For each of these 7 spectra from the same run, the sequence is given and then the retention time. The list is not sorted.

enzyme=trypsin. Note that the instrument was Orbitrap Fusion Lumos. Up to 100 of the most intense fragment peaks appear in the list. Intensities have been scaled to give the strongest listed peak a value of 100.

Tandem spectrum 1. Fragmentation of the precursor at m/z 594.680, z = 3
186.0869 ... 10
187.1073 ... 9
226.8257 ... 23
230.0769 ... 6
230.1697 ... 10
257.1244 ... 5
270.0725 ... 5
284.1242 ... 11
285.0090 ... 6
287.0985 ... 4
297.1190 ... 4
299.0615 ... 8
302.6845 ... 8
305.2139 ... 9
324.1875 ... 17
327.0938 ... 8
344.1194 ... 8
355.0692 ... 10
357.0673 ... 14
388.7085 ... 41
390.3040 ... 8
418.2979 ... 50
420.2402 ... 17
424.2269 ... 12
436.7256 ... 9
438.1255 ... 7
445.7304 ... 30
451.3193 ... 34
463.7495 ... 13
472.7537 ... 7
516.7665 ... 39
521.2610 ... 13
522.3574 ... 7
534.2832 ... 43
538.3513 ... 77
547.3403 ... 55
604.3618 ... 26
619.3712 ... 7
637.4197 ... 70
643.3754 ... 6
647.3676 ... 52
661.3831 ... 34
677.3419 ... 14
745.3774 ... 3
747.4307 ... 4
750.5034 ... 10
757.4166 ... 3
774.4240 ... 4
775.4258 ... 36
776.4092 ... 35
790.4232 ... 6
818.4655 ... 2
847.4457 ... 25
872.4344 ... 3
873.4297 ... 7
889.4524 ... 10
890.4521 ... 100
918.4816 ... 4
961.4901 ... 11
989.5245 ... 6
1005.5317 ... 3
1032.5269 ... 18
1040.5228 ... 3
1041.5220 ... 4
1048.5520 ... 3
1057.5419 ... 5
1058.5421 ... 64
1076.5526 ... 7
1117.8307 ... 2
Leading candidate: [TMTpro]-N[Deamidated]NIEANAIVSK[TMTpro]
Confidence: 0.95
Labelled peaks: 257.1244 (int. ANA), 305.2139 (whole tag), 420.2402 (b1), 451.3193 (y1), 534.2832 (b2), 538.3513 (y2), 619.3712 (a3), 637.4197 (y3), 647.3676 (b3), 750.5034 (y4), 776.4092 (b4), 847.4457 (b5), 961.4901 (b6), 1032.5269 (b7)
RT (min): 59.3

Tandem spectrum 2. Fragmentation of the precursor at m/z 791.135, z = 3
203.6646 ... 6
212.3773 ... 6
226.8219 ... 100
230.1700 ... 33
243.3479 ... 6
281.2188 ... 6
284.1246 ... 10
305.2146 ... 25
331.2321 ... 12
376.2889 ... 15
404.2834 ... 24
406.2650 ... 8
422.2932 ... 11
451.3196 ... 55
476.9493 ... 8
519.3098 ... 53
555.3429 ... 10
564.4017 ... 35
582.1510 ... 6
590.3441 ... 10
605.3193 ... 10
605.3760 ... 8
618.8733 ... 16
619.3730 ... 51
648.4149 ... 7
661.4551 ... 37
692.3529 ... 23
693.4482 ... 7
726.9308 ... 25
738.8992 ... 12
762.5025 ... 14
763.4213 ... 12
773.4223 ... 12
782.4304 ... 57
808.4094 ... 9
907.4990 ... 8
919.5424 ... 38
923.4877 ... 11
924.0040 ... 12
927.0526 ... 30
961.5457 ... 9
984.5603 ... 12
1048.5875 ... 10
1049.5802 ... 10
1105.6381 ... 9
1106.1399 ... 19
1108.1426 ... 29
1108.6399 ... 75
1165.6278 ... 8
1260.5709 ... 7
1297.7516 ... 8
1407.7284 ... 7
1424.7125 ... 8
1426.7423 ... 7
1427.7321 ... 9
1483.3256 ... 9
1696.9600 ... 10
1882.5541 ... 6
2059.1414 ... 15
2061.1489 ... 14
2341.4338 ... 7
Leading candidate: [TMTpro]-VN[Deamidated]ASTLK[TMTpro]EPEEIK[TMTpro]
Confidence: 0.99
Labelled peaks: 305.2146 (whole tag), 376.2889 (a1), 404.2834 (b1), 451.3196 (y1), 519.3098 (b2), 564.4017 (y2), 590.3441 (b3), 693.4482 (y3), 726.9308 (b8++), 919.5424 (y5), 927.0526 (y11++), 984.5603 (y12++), 1048.5875 (y6)
RT (min): 63.6

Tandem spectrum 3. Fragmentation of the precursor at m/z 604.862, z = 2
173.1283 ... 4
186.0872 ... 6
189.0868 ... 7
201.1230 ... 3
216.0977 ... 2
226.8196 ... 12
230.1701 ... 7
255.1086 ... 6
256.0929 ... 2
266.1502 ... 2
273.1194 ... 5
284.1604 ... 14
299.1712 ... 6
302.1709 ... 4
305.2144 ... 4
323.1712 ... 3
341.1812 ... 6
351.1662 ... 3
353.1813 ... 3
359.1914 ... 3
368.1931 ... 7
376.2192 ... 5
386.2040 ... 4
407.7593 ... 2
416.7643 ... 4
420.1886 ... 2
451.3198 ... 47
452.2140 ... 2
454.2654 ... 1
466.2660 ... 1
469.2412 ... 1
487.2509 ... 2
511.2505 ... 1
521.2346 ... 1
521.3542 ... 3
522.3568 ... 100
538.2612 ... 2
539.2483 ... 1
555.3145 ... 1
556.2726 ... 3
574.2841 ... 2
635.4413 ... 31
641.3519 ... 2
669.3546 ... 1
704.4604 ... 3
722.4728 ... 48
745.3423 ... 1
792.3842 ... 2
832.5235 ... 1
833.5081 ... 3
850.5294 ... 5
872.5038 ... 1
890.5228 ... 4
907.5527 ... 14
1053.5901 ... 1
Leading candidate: TSLGQSIAK[TMTpro]
Confidence: 0.99
Labelled peaks: 173.1283 (int. SL-CO), 186.0872 (int. GQ), 189.0868 (b2), 201.1230 (int. SL), 216.0977 (int. QS), 255.1086 (int. GQS-H2O), 273.1194 (int. GQS), 284.1604 (b3-H2O), 299.1712 (int. LGQ), 302.1709 (b3), 305.2144 (whole tag), 341.1812 (b4-H2O), 359.1914 (b4), 386.2040 (int. SLGQ), 416.7643 (y5-H2O++), 451.3198 (y1), 469.2412 (b5-H2O), 487.2509 (b5), 522.3568 (y2), 556.2726 (b6-H2O), 574.2841 (b6), 635.4413 (y3), 669.3546 (b7-H2O), 704.4604 (y4-H2O), 722.4728 (y4), 832.5235 (y5-H2O), 833.5081 (y5-NH3), 850.5294 (y5), 890.5228 (y6-NH3), 907.5527 (y6)
RT (min): 45.3

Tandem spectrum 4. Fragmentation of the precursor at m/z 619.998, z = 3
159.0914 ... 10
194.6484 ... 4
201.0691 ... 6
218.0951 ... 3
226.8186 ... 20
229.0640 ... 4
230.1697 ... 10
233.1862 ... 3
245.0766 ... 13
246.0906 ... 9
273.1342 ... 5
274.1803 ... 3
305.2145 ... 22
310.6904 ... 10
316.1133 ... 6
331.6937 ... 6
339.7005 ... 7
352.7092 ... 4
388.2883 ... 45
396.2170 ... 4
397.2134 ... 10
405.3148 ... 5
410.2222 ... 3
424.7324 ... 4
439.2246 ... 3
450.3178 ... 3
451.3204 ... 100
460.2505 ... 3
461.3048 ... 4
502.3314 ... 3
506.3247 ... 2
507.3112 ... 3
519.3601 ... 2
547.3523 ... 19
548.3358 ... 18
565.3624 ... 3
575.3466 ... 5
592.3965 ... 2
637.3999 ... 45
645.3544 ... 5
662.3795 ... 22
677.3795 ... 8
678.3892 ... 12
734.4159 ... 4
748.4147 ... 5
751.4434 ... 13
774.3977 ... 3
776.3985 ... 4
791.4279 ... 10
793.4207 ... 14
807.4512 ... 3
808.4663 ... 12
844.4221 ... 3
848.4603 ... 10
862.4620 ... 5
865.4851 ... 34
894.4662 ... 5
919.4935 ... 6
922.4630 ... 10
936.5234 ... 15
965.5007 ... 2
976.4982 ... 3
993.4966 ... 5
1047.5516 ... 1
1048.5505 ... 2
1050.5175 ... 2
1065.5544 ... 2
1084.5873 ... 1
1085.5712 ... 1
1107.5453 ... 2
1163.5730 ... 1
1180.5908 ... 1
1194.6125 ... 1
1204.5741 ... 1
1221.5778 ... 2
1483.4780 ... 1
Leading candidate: MNK[TMTpro]DEAGGNWK[TMTpro]
Confidence: 0.99
Labelled peaks: 159.0914 (W immonium), 218.0951 (a2), 229.0640 (b2-NH3), 245.0766 (int. DE), 246.0906 (b2), 305.2145 (whole tag), 310.6904 (y2-NH3++), 316.1133 (int. DEA), 339.7005 (b3++), 397.2134 (b4++), 424.7324 (y5-NH3++), 451.3204 (y1), 460.2505 (y6-NH3++), 519.3601 (int. NK[TMTpro]-CO), 547.3523 (int. NK[TMTpro]), 548.3358 (int. K[TMTpro]D), 637.3999 (y2), 662.3795 (int. NK[TMTpro]D), 677.3795 (int. K[TMTpro]DE), 678.3892 (b3), 734.4159 (y3-NH3), 748.4147 (int. K[TMTpro]DEA), 751.4434 (y3), 776.3985 (b4-NH3), 791.4279 (int. NK[TMTpro]DE), 793.4207 (b4), 808.4663 (y4), 848.4603 (y5-NH3), 865.4851 (y5), 894.4662 (a5), 919.4935 (y6-NH3), 922.4630 (b5), 936.5234 (y6), 965.5007 (a6), 993.4966 (b6), 1047.5516 (y7-H2O), 1048.5505 (y7-H2O isotope), 1050.5175 (b7), 1107.5453 (b8), 1163.5730 (y8-NH3), 1180.5908 (y8), 1221.5778 (b9)
RT (min): 45.5

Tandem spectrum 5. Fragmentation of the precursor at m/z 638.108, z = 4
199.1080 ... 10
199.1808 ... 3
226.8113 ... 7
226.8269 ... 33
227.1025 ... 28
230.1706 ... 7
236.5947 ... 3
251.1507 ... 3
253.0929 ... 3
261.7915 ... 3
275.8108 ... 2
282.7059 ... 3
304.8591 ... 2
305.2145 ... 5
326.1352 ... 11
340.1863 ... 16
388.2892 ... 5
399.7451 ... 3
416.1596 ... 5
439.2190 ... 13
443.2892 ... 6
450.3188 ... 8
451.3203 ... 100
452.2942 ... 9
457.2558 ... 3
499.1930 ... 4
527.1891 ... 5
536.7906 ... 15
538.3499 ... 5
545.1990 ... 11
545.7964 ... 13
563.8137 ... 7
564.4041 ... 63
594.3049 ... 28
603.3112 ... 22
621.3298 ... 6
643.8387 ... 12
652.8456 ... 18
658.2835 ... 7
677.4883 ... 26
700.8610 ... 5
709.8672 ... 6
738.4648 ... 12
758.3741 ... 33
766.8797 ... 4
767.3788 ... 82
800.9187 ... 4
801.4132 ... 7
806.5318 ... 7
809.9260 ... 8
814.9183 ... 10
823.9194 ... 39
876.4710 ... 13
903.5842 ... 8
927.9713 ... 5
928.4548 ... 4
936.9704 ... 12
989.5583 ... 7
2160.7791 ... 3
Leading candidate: EYDHIK[TMTpro]DVNDLPELLK[TMTpro]
Confidence: 0.99
Labelled peaks: 199.1080 (int. PE-CO), 227.1025 (int. PE), 251.1507 (int. HI), 253.0929 (int. DH), 282.7059 (y2++), 305.2145 (whole tag), 340.1863 (int. LPE), 416.1596 (int. YDH), 443.2892 (y5-H2O++), 451.3203 (y1), 452.2942 (y5++), 527.1891 (b4-H2O), 536.7906 (b6-H2O++), 545.1990 (b4), 545.7964 (b6++), 564.4041 (y2), 594.3049 (b7-H2O++), 603.3112 (b7++), 643.8387 (b8-H2O++), 652.8456 (b8++), 658.2835 (b5), 677.4883 (y3), 700.8610 (b9-H2O++), 709.8672 (b9++), 758.3741 (b10-H2O++), 767.3788 (b10++), 806.5318 (y4), 814.9183 (b11-H2O++), 823.9194 (b11++), 903.5842 (y5), 927.9713 (b13-H2O++), 928.4548 (b13-NH3++), 936.9704 (b13++)
RT (min): 75.5

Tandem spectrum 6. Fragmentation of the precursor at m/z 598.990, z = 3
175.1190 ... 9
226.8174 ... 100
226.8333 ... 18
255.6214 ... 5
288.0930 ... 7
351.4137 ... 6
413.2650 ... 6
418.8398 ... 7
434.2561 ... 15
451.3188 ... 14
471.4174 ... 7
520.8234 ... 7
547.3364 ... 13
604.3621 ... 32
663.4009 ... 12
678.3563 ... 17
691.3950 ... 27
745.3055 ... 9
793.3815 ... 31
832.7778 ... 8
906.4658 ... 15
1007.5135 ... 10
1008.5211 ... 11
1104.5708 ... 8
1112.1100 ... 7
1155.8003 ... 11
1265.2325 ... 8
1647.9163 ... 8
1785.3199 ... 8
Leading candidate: [TMTpro]-ELGSPTLN[Deamidated]ENLFR
Confidence: 0.98
Labelled peaks: 175.1190 (y1), 434.2561 (b1), 547.3364 (b2), 604.3621 (b3), 663.4009 (a4), 678.3563 (y5), 691.3950 (b4), 793.3815 (y6), 906.4658 (y7), 1007.5135 (y8), 1008.5211 (y8 isotope), 1104.5708 (y9)
RT (min): 77.3

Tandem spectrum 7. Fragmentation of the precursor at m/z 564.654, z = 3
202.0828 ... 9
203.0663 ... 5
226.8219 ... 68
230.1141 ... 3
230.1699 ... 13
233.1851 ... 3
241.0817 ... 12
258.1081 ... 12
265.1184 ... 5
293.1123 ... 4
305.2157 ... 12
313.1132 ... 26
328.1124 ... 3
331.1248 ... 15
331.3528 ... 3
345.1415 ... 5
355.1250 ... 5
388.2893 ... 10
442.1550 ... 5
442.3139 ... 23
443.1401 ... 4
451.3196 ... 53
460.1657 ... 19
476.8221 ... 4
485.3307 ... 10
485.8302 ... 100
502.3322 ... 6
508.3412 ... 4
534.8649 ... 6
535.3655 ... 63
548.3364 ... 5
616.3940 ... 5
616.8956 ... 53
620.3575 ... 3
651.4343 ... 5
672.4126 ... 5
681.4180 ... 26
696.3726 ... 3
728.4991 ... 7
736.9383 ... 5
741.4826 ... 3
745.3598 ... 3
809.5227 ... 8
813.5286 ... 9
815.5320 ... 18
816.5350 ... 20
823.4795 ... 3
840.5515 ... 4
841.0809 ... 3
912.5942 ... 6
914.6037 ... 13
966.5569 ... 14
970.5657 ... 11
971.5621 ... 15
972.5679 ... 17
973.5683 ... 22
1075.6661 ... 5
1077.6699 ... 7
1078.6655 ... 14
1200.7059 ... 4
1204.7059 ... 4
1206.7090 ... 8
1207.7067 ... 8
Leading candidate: DSQEYVSK[TMTpro]K[TMTpro]
Confidence: 0.99
Labelled peaks: 203.0663 (b2), 230.1141 (int. QE-CO), 258.1081 (int. QE), 265.1184 (int. EY-CO), 293.1123 (int. EY), 305.2157 (whole tag), 313.1132 (b3-H2O), 331.1248 (b3), 345.1415 (int. SQE), 442.1550 (b4-H2O), 442.3139 (y2++), 443.1401 (b4-NH3), 451.3196 (y1), 460.1657 (b4), 476.8221 (y3-H2O++), 485.8302 (y3++), 535.3655 (y4++), 616.8956 (y5++), 672.4126 (y6-H2O++), 681.4180 (y6++), 736.9383 (y7-NH3++)
RT (min): 39.7